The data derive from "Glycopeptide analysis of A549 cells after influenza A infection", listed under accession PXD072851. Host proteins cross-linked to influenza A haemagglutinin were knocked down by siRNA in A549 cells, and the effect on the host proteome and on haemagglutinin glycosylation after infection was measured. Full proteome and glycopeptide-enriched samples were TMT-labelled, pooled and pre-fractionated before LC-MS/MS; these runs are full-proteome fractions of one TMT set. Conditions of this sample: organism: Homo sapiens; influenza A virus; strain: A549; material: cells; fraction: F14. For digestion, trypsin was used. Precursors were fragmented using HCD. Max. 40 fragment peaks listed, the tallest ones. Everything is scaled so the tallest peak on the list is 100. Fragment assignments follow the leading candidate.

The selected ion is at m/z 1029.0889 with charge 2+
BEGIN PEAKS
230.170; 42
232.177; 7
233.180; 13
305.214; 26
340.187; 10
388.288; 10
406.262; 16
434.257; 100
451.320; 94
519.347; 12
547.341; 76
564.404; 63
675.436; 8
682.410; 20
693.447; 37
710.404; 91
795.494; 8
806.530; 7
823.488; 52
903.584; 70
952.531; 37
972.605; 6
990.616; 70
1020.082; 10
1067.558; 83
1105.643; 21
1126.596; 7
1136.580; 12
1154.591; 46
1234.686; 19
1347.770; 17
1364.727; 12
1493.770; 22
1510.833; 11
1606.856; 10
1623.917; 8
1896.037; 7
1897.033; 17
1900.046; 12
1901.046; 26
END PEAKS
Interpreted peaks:
mz,ion
451.320,y1
564.404,y2
693.447,y3
806.530,y4
903.584,y5
990.616,y6
1105.643,y7
1234.686,y8
1347.770,y9
1510.833,y10
1623.917,y11
434.257,b1
547.341,b2
710.404,b3
823.488,b4
952.531,b5
1067.558,b6
1154.591,b7
1364.727,b9
1493.770,b10
1606.856,b11
675.436,y3-H2O
972.605,y6-H2O
1136.580,b7-H2O
406.262,a1
519.347,a2
682.410,a3
795.494,a4
1126.596,a7
1020.082,precursor-H2O^2+
340.187,internal-PLE
305.214,intact tag
ID: [TMTpro]-ELYLEDSPLELK[TMTpro] (prob. 99%)
Molecular formula: C82[13C]14H155N15[15N]4O29 | Theoretical neutral mass: 2056.1589 Da | Error: +2.1 ppm | Explained intensity: 89% | Organism: Homo sapiens